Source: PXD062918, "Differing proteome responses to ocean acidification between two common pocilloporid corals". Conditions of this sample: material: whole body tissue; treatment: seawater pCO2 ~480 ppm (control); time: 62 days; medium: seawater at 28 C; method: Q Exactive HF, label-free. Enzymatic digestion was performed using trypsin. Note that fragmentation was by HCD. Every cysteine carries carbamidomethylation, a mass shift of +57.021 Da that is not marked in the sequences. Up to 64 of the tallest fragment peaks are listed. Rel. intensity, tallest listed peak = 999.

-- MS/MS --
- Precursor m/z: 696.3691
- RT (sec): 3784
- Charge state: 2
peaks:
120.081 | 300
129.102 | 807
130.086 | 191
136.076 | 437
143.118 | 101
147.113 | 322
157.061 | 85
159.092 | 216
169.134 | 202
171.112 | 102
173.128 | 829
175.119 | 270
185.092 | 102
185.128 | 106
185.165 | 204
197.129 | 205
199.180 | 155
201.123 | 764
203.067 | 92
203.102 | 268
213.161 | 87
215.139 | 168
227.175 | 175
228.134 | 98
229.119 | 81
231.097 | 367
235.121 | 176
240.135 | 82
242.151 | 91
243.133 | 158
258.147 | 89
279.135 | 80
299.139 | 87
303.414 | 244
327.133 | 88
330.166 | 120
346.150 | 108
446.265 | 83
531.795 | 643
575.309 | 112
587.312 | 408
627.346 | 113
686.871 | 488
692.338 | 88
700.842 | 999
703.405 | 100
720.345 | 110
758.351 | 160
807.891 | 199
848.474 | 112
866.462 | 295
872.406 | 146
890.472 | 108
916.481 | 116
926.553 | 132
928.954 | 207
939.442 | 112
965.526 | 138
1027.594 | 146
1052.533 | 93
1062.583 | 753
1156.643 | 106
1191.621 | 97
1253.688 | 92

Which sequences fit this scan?
SLEPVYKELGEK (confidence 90%)

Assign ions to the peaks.
y1 147.113, y4 446.265, y5 575.309, y6 703.405, y7 866.462, y8 965.526, y9 1062.583, y9(2+) 531.795, y10 1191.621, b2 201.123, b3 330.166, y1-H2O 129.102, y1-NH3 130.086, y2-H2O 258.147, y10-H2O(2+) 587.312, a2 173.128, imm Y 136.076

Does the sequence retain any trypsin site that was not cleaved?
Yes, 1; the enzyme did not cut after K7.

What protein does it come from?
Protein disulfide-isomerase (PDIA3, A0A2B4RL32), residues 397 to 408.

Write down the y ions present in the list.
y1, y4, y5, y6, y7, y8, y9 and y10.

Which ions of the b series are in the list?
b2 and b3.